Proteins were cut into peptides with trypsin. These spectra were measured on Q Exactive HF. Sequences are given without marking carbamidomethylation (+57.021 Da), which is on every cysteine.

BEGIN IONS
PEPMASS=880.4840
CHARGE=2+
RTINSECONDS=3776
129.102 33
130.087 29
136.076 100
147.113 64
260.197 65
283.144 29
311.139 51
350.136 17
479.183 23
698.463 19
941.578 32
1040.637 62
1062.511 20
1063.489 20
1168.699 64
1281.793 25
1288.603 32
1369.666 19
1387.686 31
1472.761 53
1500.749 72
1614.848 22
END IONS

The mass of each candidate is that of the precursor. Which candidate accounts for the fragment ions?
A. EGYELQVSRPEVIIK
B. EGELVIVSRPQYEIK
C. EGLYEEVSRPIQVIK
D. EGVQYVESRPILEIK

A; EGYELQVSRPEVIIK.

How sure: secure, 99%
Ions assigned: 136.076: immonium Y, 1500.749: b13, 260.197: y2, 1168.699: y10, 147.113: y1, 1040.637: y9, 129.102: y1-H2O, 1288.603: b11, 941.578: y8, 1387.686: b12, 130.087: y1-NH3, 1281.793: y11, 479.183: b4, 1062.511: b9, 1369.666: b12-H2O, 350.136: b3